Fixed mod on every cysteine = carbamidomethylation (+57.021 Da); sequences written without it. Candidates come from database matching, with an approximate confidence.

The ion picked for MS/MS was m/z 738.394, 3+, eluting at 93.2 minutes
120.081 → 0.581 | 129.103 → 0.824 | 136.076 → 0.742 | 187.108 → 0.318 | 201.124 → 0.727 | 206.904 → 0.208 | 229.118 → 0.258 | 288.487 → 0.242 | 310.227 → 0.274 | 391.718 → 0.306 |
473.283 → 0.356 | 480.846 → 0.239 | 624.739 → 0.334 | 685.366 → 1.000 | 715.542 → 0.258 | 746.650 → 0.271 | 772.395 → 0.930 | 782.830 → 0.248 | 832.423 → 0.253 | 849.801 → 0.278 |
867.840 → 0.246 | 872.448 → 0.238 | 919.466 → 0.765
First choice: DLIKKQIEYYFSPDNLAR, probability 0.90
Chemical formula: C102H157N25O30
Monoisotopic mass: 2212.1528 Da
Cleavages seen: 6 of 17
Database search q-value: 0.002
Residues whose order the peaks leave open: D1-L2, I3-K4, K5-Y10, P13-D14, N15-R18
Identified fragments:
473.283	y4
685.366	y6
772.395	y7
919.466	y8
872.448	y14^2
229.118	b2
201.124	a2
120.081	imm(F)
136.076	imm(Y)

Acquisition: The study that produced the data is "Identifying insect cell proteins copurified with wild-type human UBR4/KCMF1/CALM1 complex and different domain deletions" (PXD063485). The biological material was derived from Trichoplusia ni. Sample conditions: strain: High Five cells; material: purified recombinant human UBR4/KCMF1/CALM1 complex with copurified insect proteins; extract: HisTrap affinity and size-exclusion purification. Proteins were digested with Asp-N. Peptides were fragmented with HCD and the spectra were recorded on Orbitrap Exploris 480.